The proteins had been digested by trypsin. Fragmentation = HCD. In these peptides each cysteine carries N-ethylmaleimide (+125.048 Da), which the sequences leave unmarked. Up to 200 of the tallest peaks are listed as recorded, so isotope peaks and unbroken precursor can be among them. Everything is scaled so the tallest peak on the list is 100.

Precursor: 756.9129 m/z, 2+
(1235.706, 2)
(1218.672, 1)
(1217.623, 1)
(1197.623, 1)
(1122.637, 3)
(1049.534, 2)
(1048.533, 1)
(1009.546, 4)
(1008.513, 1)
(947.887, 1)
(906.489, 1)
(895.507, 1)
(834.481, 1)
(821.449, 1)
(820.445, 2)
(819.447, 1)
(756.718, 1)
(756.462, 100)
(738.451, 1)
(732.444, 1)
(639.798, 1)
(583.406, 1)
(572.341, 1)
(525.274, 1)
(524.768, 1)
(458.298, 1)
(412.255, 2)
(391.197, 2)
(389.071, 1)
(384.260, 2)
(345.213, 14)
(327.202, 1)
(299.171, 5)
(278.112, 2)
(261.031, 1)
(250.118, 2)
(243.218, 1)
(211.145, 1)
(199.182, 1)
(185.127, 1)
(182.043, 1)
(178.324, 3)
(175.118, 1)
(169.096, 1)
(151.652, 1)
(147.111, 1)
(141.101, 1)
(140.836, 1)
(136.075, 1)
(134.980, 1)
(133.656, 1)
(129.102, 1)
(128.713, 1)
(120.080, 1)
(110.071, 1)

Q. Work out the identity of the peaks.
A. y8 (1009.546) | y9 (1122.637) | b3 (391.197) | a2 (250.118) | b2 (278.112) | y10 (1235.706) | y6 (732.444) | b8 (1008.513) | b10 (1218.672) | imm. Y (136.075) | y7 (895.507)

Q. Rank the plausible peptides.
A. NYLINYARPLIY, confident, 99%

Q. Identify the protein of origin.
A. non-specific serine/threonine protein kinase (Rt10032_c20g6279, A0A511KPG6, Rhodotorula toruloides), residues 267 to 278; number of other genes with the same peptide: 2.

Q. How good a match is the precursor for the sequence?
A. Using the theoretical m/z of 756.9141, one obtains an error of -1.6 ppm.

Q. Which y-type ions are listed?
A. y6, y7, y8, y9 and y10.

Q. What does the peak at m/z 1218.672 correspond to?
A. You are looking at b10 at m/z 1218.672, which corresponds to the first 10 residues (NYLINYARPL), charge 1+.